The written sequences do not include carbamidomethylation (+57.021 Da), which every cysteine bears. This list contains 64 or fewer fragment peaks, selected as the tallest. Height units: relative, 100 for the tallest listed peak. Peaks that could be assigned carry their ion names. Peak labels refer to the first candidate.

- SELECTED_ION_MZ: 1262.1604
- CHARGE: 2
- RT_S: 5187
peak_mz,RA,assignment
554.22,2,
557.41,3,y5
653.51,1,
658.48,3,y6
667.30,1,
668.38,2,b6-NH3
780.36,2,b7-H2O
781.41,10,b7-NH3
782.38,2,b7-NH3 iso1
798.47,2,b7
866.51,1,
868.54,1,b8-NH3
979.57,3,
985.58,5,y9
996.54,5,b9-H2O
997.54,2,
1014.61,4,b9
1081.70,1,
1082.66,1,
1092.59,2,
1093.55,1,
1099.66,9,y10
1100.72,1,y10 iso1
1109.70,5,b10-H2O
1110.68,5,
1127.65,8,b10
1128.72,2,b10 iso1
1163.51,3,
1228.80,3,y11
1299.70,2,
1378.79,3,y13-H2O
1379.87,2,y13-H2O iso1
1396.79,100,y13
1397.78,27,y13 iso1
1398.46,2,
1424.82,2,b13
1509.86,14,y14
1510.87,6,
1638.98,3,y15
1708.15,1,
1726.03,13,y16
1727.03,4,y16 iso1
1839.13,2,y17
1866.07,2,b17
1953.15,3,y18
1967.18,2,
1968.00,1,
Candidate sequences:
1) QSEILNISEIPAENPTETPIISK [confident, 99%]
Modifications: none
Mass error: -2.1 ppm
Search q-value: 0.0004
Protein match: Small ribosomal subunit protein uS2 (rpsB, Q601Z3)
Neutral mass: 2522.306 Da
Order taken from the database: Q1-L5, P11-A12, P15-E17, P19-K23

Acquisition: Species listed for the study: Mesomycoplasma hyopneumoniae 232 and Mycoplasma feriruminatoris. Experimental condition: strain: 232; material: cells; medium: Hayflick medium without glucose with 0.5% sodium pyruvate; time: 48 h growth. Digested with trypsin. Run on LTQ Orbitrap Velos, fragmented with CID. Low-resolution MS/MS; allow 0.5 m/z on fragment masses.